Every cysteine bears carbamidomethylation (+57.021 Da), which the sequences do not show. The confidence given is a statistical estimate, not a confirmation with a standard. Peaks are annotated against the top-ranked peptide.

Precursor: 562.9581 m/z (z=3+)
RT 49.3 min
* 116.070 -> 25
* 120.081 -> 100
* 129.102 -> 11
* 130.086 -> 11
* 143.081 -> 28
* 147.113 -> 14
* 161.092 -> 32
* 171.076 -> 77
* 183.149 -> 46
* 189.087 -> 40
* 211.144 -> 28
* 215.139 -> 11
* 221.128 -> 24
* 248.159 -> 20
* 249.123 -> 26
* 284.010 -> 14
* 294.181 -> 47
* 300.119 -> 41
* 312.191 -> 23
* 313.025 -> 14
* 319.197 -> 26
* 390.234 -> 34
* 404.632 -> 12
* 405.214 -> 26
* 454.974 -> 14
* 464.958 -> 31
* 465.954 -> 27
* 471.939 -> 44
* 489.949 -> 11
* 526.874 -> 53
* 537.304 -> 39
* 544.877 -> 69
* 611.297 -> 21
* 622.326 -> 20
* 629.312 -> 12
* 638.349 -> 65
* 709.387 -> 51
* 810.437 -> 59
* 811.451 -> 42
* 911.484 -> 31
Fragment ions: 116.070: y2-NH3++, 120.081: immonium F, 129.102: y1-H2O, 130.086: y1-NH3, 143.081: internal AA, 147.113: y1, 161.092: a2, 171.076: b2-H2O, 183.149: internal PL-CO, 189.087: b2, 211.144: internal PL, 215.139: internal LT, 221.128: internal TF-CO, 248.159: y2, 249.123: internal TF, 294.181: internal PLT-H2O, 300.119: b3-H2O, 312.191: internal PLT, 319.197: y3, 390.234: y4, 537.304: y5, 611.297: b6-H2O, 629.312: b6, 638.349: y6, 709.387: y7, 810.437: y8, 911.484: y9
Match: STQ[Deamidated]PLTFTTATFAATK
Match probability: 0.99
Modified residues: deamidation on Q3
Elemental formula: C76H119N17O26
Mass error: +0.7 ppm
Share of listed intensity explained: 71%
Protein match: Protein Tob1 (TOB1, P50616)
Location: 171-186
Taxon: Homo sapiens
Observed mass: 1685.852 Da

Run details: The sample was taken from Homo sapiens. The enzyme used for digestion was trypsin. The technique used to fragment the peptides was HCD.